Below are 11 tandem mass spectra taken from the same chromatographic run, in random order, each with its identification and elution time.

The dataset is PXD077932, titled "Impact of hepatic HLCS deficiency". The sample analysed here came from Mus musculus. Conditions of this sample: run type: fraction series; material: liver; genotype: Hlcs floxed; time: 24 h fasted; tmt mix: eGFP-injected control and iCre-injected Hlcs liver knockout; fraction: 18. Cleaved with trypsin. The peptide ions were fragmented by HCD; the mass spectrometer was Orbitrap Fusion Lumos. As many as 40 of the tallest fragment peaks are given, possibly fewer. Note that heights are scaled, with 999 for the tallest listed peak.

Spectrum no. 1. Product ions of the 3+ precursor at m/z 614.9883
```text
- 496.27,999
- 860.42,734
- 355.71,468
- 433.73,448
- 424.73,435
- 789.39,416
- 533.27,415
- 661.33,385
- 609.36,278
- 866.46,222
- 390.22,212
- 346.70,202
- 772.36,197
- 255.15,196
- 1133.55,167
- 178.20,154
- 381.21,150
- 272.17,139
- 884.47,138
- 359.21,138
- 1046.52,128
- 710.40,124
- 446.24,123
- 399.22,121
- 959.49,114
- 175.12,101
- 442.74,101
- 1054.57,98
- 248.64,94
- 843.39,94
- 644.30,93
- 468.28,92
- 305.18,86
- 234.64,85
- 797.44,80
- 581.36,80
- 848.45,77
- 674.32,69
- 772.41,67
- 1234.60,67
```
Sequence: [TMT6plex]-EHITSSVAQQSSSPR, probability 99%
Assigned peaks:
```text
- 496.27,999 b2
- 860.42,734 y8
- 355.71,468 b4^2
- 433.73,448 b6-H2O^2
- 424.73,435 ?
- 789.39,416 y7
- 533.27,415 y5
- 661.33,385 y6
- 609.36,278 b3
- 866.46,222 b6-H2O
- 390.22,212 b5-H2O^2
- 346.70,202 b4-H2O^2
- 772.36,197 y7-NH3
- 255.15,196 y2-NH3
- 1133.55,167 y11
- 178.20,154 ?
- 381.21,150 ?
- 272.17,139 y2
- 884.47,138 b6
- 359.21,138 b1
- 1046.52,128 y10
- 710.40,124 b4
- 446.24,123 y4
- 399.22,121 b5^2
- 959.49,114 y9
- 175.12,101 y1
- 442.74,101 b6^2
- 1054.57,98 b8
- 248.64,94 b2^2
- 843.39,94 y8-NH3
- 644.30,93 y6-NH3
- 468.28,92 a2
- 305.18,86 b3^2
- 234.64,85 ?
- 797.44,80 b5
- 581.36,80 a3
- 848.45,77 ?
- 674.32,69 ?
- 772.41,67 ?
- 1234.60,67 y12
```
Eluted at 26.0 min

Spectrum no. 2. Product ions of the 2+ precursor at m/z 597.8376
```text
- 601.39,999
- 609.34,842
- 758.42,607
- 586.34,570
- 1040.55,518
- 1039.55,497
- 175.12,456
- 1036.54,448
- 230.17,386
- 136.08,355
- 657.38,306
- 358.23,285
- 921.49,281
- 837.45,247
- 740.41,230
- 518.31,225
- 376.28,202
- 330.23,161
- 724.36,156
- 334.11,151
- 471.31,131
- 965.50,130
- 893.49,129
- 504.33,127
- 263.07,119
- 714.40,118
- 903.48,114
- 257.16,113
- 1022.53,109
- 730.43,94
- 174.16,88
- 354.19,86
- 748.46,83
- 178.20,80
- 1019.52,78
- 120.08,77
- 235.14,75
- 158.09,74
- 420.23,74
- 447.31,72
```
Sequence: [TMT6plex]-QIDATYVR, probability 99%
Assigned peaks:
```text
- 601.39,999 ?
- 609.34,842 y5
- 758.42,607 b5
- 586.34,570 b3
- 1040.55,518 ?
- 1039.55,497 ?
- 175.12,456 y1
- 1036.54,448 ?
- 230.17,386 intact tag
- 136.08,355 immonium Y
- 657.38,306 b4
- 358.23,285 b1
- 921.49,281 b6
- 837.45,247 y7
- 740.41,230 b5-H2O
- 518.31,225 ?
- 376.28,202 ?
- 330.23,161 a1
- 724.36,156 y6
- 334.11,151 ?
- 471.31,131 b2
- 965.50,130 ?
- 893.49,129 a6
- 504.33,127 ?
- 263.07,119 ?
- 714.40,118 ?
- 903.48,114 b6-H2O
- 257.16,113 y2-NH3
- 1022.53,109 ?
- 730.43,94 a5
- 174.16,88 ?
- 354.19,86 ?
- 748.46,83 ?
- 178.20,80 ?
- 1019.52,78 ?
- 120.08,77 ?
- 235.14,75 ?
- 158.09,74 y1-NH3
- 420.23,74 y3-NH3
- 447.31,72 ?
```
Eluted at 38.9 min

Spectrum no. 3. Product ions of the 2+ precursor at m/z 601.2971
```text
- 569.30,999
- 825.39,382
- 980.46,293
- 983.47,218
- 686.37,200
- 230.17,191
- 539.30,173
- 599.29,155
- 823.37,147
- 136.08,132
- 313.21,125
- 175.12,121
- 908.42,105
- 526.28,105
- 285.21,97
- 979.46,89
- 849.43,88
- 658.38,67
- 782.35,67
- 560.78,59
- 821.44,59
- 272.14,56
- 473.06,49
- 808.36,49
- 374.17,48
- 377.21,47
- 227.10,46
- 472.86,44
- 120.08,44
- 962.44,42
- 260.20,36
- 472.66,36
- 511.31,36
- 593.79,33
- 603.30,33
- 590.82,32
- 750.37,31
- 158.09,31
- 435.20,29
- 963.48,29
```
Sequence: [TMT6plex]-M[Oxidation]PEFYNR, probability 99%
Assigned peaks:
```text
- 569.30,999 prec-CH4SO^2
- 825.39,382 y6
- 980.46,293 ?
- 983.47,218 ?
- 686.37,200 b4-CH4SO
- 230.17,191 intact tag
- 539.30,173 b3-CH4SO
- 599.29,155 y4
- 823.37,147 ?
- 136.08,132 immonium Y
- 313.21,125 ?
- 175.12,121 y1
- 908.42,105 ?
- 526.28,105 ?
- 285.21,97 ?
- 979.46,89 ?
- 849.43,88 b5-CH4SO
- 658.38,67 ?
- 782.35,67 ?
- 560.78,59 ?
- 821.44,59 ?
- 272.14,56 y2-NH3
- 473.06,49 ?
- 808.36,49 y6-NH3
- 374.17,48 int PEF
- 377.21,47 b1
- 227.10,46 ?
- 472.86,44 ?
- 120.08,44 immonium F
- 962.44,42 ?
- 260.20,36 ?
- 472.66,36 ?
- 511.31,36 ?
- 593.79,33 ?
- 603.30,33 b3
- 590.82,32 ?
- 750.37,31 b4
- 158.09,31 y1-NH3
- 435.20,29 y3-NH3
- 963.48,29 b6-CH4SO
```
Eluted at 36.3 min

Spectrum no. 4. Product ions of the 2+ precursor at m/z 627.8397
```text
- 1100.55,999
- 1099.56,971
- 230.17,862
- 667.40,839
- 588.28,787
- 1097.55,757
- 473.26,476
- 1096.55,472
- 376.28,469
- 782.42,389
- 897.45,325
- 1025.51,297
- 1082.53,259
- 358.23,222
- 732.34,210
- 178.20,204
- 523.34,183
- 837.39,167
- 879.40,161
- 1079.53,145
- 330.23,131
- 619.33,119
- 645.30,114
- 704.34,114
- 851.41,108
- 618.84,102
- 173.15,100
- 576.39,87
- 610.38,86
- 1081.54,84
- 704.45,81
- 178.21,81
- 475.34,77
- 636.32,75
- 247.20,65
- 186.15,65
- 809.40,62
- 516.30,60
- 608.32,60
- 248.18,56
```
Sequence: [TMT6plex]-QDDGSFK[TMT6plex], probability 99%
Assigned peaks:
```text
- 1100.55,999 ?
- 1099.56,971 ?
- 230.17,862 intact tag
- 667.40,839 y4
- 588.28,787 b3
- 1097.55,757 ?
- 473.26,476 b2
- 1096.55,472 ?
- 376.28,469 y1
- 782.42,389 y5
- 897.45,325 y6
- 1025.51,297 ?
- 1082.53,259 ?
- 358.23,222 b1
- 732.34,210 b5
- 178.20,204 ?
- 523.34,183 y2
- 837.39,167 ?
- 879.40,161 b6
- 1079.53,145 ?
- 330.23,131 a1
- 619.33,119 prec-NH3^2
- 645.30,114 b4
- 704.34,114 a5
- 851.41,108 a6
- 618.84,102 prec-H2O^2
- 173.15,100 ?
- 576.39,87 ?
- 610.38,86 y3
- 1081.54,84 ?
- 704.45,81 ?
- 178.21,81 ?
- 475.34,77 ?
- 636.32,75 ?
- 247.20,65 ?
- 186.15,65 ?
- 809.40,62 ?
- 516.30,60 ?
- 608.32,60 ?
- 248.18,56 ?
```
Eluted at 34.4 min

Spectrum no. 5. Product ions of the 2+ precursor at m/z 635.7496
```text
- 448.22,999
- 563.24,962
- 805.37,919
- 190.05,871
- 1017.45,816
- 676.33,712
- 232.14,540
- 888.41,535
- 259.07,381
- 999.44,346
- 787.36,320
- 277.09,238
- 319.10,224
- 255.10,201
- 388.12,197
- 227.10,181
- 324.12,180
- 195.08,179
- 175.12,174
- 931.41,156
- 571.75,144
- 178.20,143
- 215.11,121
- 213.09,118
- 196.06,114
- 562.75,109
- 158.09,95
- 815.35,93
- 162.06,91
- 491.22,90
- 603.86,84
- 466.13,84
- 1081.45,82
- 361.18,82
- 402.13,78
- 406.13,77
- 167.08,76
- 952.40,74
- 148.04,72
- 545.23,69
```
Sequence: [Acetyl]-M[Oxidation]EM[Oxidation]ELDSEGR, probability 99%
Assigned peaks:
```text
- 448.22,999 y4
- 563.24,962 y5
- 805.37,919 y7
- 190.05,871 b1
- 1017.45,816 y9-CH4SO
- 676.33,712 y6
- 232.14,540 y2
- 888.41,535 y8-CH4SO
- 259.07,381 int EM[Oxidation]-H2O
- 999.44,346 ?
- 787.36,320 y7-H2O
- 277.09,238 int EM[Oxidation]
- 319.10,224 b2
- 255.10,201 b2-CH4SO
- 388.12,197 int EM[Oxidation]E-H2O
- 227.10,181 ?
- 324.12,180 ?
- 195.08,179 ?
- 175.12,174 y1
- 931.41,156 ?
- 571.75,144 ?
- 178.20,143 ?
- 215.11,121 y2-NH3
- 213.09,118 ?
- 196.06,114 ?
- 562.75,109 ?
- 158.09,95 y1-NH3
- 815.35,93 ?
- 162.06,91 a1
- 491.22,90 ?
- 603.86,84 ?
- 466.13,84 b3
- 1081.45,82 y9
- 361.18,82 y3
- 402.13,78 b3-CH4SO
- 406.13,77 int EM[Oxidation]E
- 167.08,76 ?
- 952.40,74 y8
- 148.04,72 ?
- 545.23,69 y5-H2O
```
Eluted at 27.2 min

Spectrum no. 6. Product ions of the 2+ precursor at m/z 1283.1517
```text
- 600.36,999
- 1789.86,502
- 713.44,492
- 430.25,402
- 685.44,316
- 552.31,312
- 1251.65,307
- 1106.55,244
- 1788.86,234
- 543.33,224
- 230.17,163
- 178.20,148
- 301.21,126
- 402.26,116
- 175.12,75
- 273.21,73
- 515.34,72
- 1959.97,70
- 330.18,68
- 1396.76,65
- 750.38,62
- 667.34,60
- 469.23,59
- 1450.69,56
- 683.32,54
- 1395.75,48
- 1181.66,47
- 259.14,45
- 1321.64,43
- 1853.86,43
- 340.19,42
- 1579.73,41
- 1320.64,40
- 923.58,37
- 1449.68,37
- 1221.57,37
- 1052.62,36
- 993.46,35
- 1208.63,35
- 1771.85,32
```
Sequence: [TMT6plex]-AELGIPLEEVDLNEM[Oxidation]DYLTR, probability 99%
Assigned peaks:
```text
- 600.36,999 b4
- 1789.86,502 ?
- 713.44,492 b5
- 430.25,402 b2
- 685.44,316 a5
- 552.31,312 y4
- 1251.65,307 ?
- 1106.55,244 y9-CH4SO
- 1788.86,234 y15-CH4SO
- 543.33,224 b3
- 230.17,163 intact tag
- 178.20,148 ?
- 301.21,126 b1
- 402.26,116 a2
- 175.12,75 y1
- 273.21,73 a1
- 515.34,72 a3
- 1959.97,70 ?
- 330.18,68 ?
- 1396.76,65 b11 M+1
- 750.38,62 y6-CH4SO
- 667.34,60 y5
- 469.23,59 int PLEE
- 1450.69,56 y12-CH4SO M+1
- 683.32,54 int PLEEVD
- 1395.75,48 b11
- 1181.66,47 b9
- 259.14,45 y2-NH3
- 1321.64,43 y11-CH4SO M+1
- 1853.86,43 ?
- 340.19,42 int PLE
- 1579.73,41 ?
- 1320.64,40 y11-CH4SO
- 923.58,37 b7
- 1449.68,37 y12-CH4SO
- 1221.57,37 y10-CH4SO
- 1052.62,36 b8
- 993.46,35 y8-CH4SO
- 1208.63,35 ?
- 1771.85,32 ?
```
Eluted at 71.8 min

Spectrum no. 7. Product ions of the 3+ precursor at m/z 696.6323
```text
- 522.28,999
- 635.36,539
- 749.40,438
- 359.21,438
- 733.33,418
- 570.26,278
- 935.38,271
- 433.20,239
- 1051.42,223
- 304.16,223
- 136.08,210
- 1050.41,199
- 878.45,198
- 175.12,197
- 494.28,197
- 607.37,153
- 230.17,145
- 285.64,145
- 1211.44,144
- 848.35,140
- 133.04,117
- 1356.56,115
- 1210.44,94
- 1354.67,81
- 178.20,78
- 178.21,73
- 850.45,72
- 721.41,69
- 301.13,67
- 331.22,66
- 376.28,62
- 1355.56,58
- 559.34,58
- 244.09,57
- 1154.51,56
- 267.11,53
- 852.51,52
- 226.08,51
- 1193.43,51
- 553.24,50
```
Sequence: [TMT6plex]-EYINEC[Carbamidomethyl]DSDYHEER, probability 99%
Assigned peaks:
```text
- 522.28,999 b2
- 635.36,539 b3
- 749.40,438 b4
- 359.21,438 b1
- 733.33,418 y5
- 570.26,278 y4
- 935.38,271 y7
- 433.20,239 y3
- 1051.42,223 y8 M+1
- 304.16,223 y2
- 136.08,210 immonium Y
- 1050.41,199 y8
- 878.45,198 b5
- 175.12,197 y1
- 494.28,197 a2
- 607.37,153 a3
- 230.17,145 intact tag
- 285.64,145 y4^2
- 1211.44,144 ?
- 848.35,140 y6
- 133.04,117 immonium C(cam)
- 1356.56,115 ?
- 1210.44,94 y9
- 1354.67,81 ?
- 178.20,78 ?
- 178.21,73 ?
- 850.45,72 a5
- 721.41,69 a4
- 301.13,67 int YH
- 331.22,66 a1
- 376.28,62 ?
- 1355.56,58 b9
- 559.34,58 ?
- 244.09,57 int NE
- 1154.51,56 ?
- 267.11,53 int HE
- 852.51,52 ?
- 226.08,51 int NE-H2O
- 1193.43,51 ?
- 553.24,50 y4-NH3
```
Eluted at 35.7 min

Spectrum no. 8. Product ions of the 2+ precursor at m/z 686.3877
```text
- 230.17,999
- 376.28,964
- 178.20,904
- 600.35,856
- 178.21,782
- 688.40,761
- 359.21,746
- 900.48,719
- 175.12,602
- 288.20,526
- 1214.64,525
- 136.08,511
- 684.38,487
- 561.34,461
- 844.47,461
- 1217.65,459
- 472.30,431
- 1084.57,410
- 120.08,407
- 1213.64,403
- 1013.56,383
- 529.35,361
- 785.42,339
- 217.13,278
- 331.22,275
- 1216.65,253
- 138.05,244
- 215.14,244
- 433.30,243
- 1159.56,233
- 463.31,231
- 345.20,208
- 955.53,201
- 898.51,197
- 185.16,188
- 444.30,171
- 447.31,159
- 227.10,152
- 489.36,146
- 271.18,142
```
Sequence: [TMT6plex]-ELPDTLGELR, probability 99%
Assigned peaks:
```text
- 230.17,999 intact tag
- 376.28,964 ?
- 178.20,904 ?
- 600.35,856 ?
- 178.21,782 ?
- 688.40,761 y6
- 359.21,746 b1
- 900.48,719 y8
- 175.12,602 y1
- 288.20,526 y2
- 1214.64,525 ?
- 136.08,511 ?
- 684.38,487 b4
- 561.34,461 ?
- 844.47,461 ?
- 1217.65,459 ?
- 472.30,431 b2
- 1084.57,410 b8
- 120.08,407 ?
- 1213.64,403 ?
- 1013.56,383 y9
- 529.35,361 ?
- 785.42,339 b5
- 217.13,278 ?
- 331.22,275 a1
- 1216.65,253 ?
- 138.05,244 ?
- 215.14,244 ?
- 433.30,243 ?
- 1159.56,233 ?
- 463.31,231 ?
- 345.20,208 ?
- 955.53,201 b7
- 898.51,197 b6
- 185.16,188 ?
- 444.30,171 a2
- 447.31,159 ?
- 227.10,152 ?
- 489.36,146 ?
- 271.18,142 y2-NH3
```
Eluted at 60.2 min

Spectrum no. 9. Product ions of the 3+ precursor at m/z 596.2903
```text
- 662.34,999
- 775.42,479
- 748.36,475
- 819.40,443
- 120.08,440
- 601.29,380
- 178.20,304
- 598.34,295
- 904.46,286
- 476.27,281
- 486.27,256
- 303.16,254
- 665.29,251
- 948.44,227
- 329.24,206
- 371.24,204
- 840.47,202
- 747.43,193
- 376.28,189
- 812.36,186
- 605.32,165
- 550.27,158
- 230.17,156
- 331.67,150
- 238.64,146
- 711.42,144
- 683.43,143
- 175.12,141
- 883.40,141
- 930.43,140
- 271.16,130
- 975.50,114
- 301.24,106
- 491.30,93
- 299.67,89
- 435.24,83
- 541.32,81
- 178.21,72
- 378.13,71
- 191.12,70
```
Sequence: [TMT6plex]-VM[Oxidation]EGLEAFDDLM[Oxidation]R, probability 99%
Assigned peaks:
```text
- 662.34,999 b4
- 775.42,479 b5
- 748.36,475 y6-CH4SO
- 819.40,443 y7-CH4SO
- 120.08,440 immonium F
- 601.29,380 y5-CH4SO
- 178.20,304 ?
- 598.34,295 b4-CH4SO
- 904.46,286 b6
- 476.27,281 b2
- 486.27,256 y4-CH4SO
- 303.16,254 ?
- 665.29,251 y5
- 948.44,227 y8-CH4SO
- 329.24,206 b1
- 371.24,204 y3-CH4SO
- 840.47,202 b6-CH4SO
- 747.43,193 a5
- 376.28,189 ?
- 812.36,186 y6
- 605.32,165 b3
- 550.27,158 y4
- 230.17,156 intact tag
- 331.67,150 ?
- 238.64,146 ?
- 711.42,144 b5-CH4SO
- 683.43,143 ?
- 175.12,141 y1
- 883.40,141 y7
- 930.43,140 ?
- 271.16,130 ?
- 975.50,114 b7
- 301.24,106 a1
- 491.30,93 ?
- 299.67,89 ?
- 435.24,83 y3
- 541.32,81 b3-CH4SO
- 178.21,72 ?
- 378.13,71 int FDD
- 191.12,70 ?
```
Eluted at 64.8 min

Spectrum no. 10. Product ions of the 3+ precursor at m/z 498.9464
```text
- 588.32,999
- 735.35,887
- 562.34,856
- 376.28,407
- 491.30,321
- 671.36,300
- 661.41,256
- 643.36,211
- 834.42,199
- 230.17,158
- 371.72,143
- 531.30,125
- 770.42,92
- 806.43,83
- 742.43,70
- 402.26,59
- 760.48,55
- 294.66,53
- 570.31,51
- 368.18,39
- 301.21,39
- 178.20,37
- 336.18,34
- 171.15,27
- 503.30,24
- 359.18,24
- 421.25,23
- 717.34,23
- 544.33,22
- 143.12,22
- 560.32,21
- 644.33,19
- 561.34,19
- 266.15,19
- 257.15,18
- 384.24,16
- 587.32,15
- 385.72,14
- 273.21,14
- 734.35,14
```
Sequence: [TMT6plex]-ATEGM[Oxidation]VVADK[TMT6plex], probability 99%
Assigned peaks:
```text
- 588.32,999 b4
- 735.35,887 b5
- 562.34,856 y3
- 376.28,407 y1
- 491.30,321 y2
- 671.36,300 b5-CH4SO
- 661.41,256 y4
- 643.36,211 ?
- 834.42,199 b6
- 230.17,158 intact tag
- 371.72,143 ?
- 531.30,125 b3
- 770.42,92 b6-CH4SO
- 806.43,83 a6
- 742.43,70 ?
- 402.26,59 b2
- 760.48,55 y5
- 294.66,53 ?
- 570.31,51 b4-H2O
- 368.18,39 ?
- 301.21,39 b1
- 178.20,37 ?
- 336.18,34 ?
- 171.15,27 ?
- 503.30,24 a3
- 359.18,24 ?
- 421.25,23 ?
- 717.34,23 b5-H2O
- 544.33,22 y3-H2O
- 143.12,22 ?
- 560.32,21 a4
- 644.33,19 ?
- 561.34,19 ?
- 266.15,19 ?
- 257.15,18 ?
- 384.24,16 b2-H2O
- 587.32,15 ?
- 385.72,14 ?
- 273.21,14 a1
- 734.35,14 ?
```
Eluted at 35.3 min

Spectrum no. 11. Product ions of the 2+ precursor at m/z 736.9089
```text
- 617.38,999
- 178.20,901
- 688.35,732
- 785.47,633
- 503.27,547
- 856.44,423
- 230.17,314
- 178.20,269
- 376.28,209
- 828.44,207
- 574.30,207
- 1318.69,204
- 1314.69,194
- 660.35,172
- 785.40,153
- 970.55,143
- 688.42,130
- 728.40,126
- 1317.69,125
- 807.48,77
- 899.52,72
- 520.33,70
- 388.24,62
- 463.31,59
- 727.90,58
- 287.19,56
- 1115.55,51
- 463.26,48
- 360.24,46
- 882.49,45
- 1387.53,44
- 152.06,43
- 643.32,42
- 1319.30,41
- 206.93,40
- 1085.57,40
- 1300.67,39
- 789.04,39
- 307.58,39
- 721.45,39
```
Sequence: [TMT6plex]-GTDANPAPGSK[TMT6plex], probability 99%
Assigned peaks:
```text
- 617.38,999 y4
- 178.20,901 ?
- 688.35,732 b5
- 785.47,633 y6
- 503.27,547 b3
- 856.44,423 b7
- 230.17,314 intact tag
- 178.20,269 ?
- 376.28,209 y1
- 828.44,207 a7
- 574.30,207 b4
- 1318.69,204 ?
- 1314.69,194 ?
- 660.35,172 a5
- 785.40,153 b6
- 970.55,143 y8
- 688.42,130 y5
- 728.40,126 prec-NH3^2
- 1317.69,125 ?
- 807.48,77 ?
- 899.52,72 y7
- 520.33,70 y3
- 388.24,62 b2
- 463.31,59 y2
- 727.90,58 prec-H2O^2
- 287.19,56 b1
- 1115.55,51 ?
- 463.26,48 ?
- 360.24,46 a2
- 882.49,45 y7-NH3
- 1387.53,44 ?
- 152.06,43 ?
- 643.32,42 ?
- 1319.30,41 ?
- 206.93,40 ?
- 1085.57,40 y9
- 1300.67,39 ?
- 789.04,39 ?
- 307.58,39 ?
- 721.45,39 ?
```
Eluted at 24.5 min